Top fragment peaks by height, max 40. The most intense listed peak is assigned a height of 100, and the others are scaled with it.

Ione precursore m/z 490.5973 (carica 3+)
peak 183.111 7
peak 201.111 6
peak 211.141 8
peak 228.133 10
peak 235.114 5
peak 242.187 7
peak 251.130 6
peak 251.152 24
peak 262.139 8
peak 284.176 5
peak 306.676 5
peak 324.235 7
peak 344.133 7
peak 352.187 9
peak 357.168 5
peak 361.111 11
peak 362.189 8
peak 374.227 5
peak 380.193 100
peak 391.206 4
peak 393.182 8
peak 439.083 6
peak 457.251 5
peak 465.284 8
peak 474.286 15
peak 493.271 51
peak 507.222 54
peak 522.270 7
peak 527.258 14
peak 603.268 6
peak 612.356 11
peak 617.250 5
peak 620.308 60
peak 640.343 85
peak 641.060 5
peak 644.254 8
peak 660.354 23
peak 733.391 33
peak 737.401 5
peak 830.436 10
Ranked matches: {"IHELFPLLNMDK": 0.99}
Explained intensity: 72%; Bonds covered: 9 of 11; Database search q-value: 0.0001
Fragment matches: 228.133 LN internal, 251.152 b2, 262.139 y2, 362.189 b3-H2O, 380.193 b3, 393.182 y3, 465.284 a4, 493.271 b4, 507.222 y4, 527.258 HELF internal, 620.308 y5, 640.343 b5, 733.391 y6, 737.401 b6, 830.436 y7

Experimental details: The sample was sourced from Rattus norvegicus. The sample: strain: Sprague-Dawley; material: liver tissue. For digestion, trypsin was used. Instrument | impact II.